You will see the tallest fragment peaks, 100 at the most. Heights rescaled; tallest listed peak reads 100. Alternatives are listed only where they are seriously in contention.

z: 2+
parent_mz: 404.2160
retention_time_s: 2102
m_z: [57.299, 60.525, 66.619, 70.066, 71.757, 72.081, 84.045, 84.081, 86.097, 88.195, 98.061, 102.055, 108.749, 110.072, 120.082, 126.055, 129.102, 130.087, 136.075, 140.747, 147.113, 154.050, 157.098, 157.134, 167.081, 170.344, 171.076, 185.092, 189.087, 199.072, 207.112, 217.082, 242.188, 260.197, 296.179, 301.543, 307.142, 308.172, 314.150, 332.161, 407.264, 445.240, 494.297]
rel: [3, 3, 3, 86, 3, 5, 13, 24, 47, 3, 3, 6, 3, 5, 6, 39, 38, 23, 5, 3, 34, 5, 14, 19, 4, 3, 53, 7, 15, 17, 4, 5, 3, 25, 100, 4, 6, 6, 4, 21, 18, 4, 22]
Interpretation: ESPSFLK (high, 95%)
Molecular formula: C37H58N8O12
Error: +0.0 ppm
Explained intensity: 75%
Bonds covered: 5 of 6
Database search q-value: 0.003
Organism: Helicobacter pylori
Fragment matches:
70.066	immonium P
84.045	immonium E-H2O
84.081	immonium K-NH3
86.097	immonium L/I
102.055	a1
120.082	immonium F
129.102	y1-H2O
130.087	y1-NH3
147.113	y1
157.098	internal SP-CO
167.081	internal SP-H2O
185.092	internal SP
189.087	a2
199.072	b2-H2O
217.082	b2
242.188	y2-H2O
260.197	y2
296.179	y5++
314.150	internal PSF-H2O
332.161	internal PSF
407.264	y3
494.297	y4

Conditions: Conditions of this sample: organism: Helicobacter pylori. The digesting enzyme was trypsin.